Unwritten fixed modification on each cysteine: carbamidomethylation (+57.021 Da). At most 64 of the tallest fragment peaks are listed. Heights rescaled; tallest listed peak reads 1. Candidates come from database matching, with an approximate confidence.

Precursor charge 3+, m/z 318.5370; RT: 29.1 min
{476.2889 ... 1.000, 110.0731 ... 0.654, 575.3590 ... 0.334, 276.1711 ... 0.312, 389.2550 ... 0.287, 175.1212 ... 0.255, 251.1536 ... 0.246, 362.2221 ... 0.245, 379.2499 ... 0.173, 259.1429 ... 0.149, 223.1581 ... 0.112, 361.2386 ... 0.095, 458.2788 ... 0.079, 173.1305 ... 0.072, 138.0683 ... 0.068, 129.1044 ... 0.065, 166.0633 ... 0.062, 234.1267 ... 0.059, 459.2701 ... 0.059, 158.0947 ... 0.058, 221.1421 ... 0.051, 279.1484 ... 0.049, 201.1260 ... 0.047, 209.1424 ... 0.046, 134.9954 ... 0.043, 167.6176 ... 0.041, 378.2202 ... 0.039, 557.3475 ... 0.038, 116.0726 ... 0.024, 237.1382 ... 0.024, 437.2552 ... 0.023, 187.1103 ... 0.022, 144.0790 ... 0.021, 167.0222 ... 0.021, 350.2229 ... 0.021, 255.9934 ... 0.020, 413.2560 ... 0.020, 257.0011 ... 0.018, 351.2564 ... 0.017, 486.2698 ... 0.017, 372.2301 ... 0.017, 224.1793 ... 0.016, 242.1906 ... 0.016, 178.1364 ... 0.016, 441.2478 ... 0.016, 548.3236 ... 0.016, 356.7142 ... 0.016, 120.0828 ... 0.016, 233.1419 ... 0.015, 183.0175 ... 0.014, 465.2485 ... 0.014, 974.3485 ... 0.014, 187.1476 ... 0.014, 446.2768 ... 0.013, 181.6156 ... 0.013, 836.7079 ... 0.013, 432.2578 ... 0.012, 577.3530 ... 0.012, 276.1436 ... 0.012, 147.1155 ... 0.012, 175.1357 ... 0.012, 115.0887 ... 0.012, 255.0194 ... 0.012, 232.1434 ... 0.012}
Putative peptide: KLHVSLTR [99%]
Chemical formula: C42H76N14O11; Theoretical neutral mass: 952.5818 Da; Error: +7.7 ppm; Intensity explained: 83%; Bond coverage: 7 of 7; Source protein: Omega-hydroxyceramide transacylase (PNPLA1, Q8N8W4); Residues: 119-126; Order not fixed by the main ion series: none
Interpreted peaks: 175.1212 -> y(1), 276.1711 -> y(2), 389.2550 -> y(3), 476.2889 -> y(4), 575.3590 -> y(5), 356.7142 -> y(6)^2+, 413.2560 -> y(7)^2+, 242.1906 -> b(2), 379.2499 -> b(3), 158.0947 -> y(1)-NH3, 259.1429 -> y(2)-NH3, 372.2301 -> y(3)-NH3, 458.2788 -> y(4)-H2O, 557.3475 -> y(5)-H2O, 224.1793 -> b(2)-H2O, 361.2386 -> b(3)-H2O, 362.2221 -> b(3)-NH3, 181.6156 -> b(3)-NH3^2+, 548.3236 -> b(5)-NH3, 351.2564 -> a(3), 173.1305 -> int. SL-CO, 187.1103 -> int. VS, 201.1260 -> int. SL, 209.1424 -> int. HV-CO, 223.1581 -> int. LH-CO, 237.1382 -> int. HV, 251.1536 -> int. LH, 350.2229 -> int. LHV, 437.2552 -> int. LHVS, 110.0731 -> Imm-H

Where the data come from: Organism(s): Homo sapiens. Precursors were fragmented using HCD.